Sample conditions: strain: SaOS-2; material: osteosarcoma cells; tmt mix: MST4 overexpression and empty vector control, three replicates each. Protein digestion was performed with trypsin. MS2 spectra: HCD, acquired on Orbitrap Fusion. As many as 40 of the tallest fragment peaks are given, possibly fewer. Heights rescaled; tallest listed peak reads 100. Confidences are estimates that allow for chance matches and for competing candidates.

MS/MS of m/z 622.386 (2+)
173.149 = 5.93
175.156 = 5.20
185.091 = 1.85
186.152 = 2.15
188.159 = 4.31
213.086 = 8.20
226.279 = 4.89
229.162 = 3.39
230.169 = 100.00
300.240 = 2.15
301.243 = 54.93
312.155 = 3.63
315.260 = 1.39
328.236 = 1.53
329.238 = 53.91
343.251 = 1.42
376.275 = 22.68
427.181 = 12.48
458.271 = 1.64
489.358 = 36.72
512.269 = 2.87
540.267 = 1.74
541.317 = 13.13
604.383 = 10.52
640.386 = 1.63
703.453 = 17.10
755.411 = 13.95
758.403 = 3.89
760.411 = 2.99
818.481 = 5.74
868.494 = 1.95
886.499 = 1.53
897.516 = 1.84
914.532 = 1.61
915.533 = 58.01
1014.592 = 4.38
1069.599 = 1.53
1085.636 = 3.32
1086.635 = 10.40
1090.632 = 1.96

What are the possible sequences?
[+229.1629]-VPDVDIK[+229.1629] (99%)

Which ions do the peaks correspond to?
376.275: y1 | 489.358: y2 | 604.383: y3 | 703.453: y4 | 818.481: y5 | 915.533: y6 | 458.271: y6++ | 329.238: b1 | 541.317: b3 | 640.386: b4 | 755.411: b5 | 868.494: b6 | 897.516: y6-H2O | 301.243: a1 | 185.091: int. PD-CO | 213.086: int. PD | 312.155: int. PDV | 427.181: int. PDVD | 540.267: int. PDVDI | 230.169: cleaved tag

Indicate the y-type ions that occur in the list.
y1, y2, y3, y4, y5 and y6.

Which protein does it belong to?
Neuroblast differentiation-associated protein AHNAK (AHNAK, Q09666), residues 1354 to 1360; the same sequence is also encoded elsewhere (other genes: 1).

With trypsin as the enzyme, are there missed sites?
No missed sites.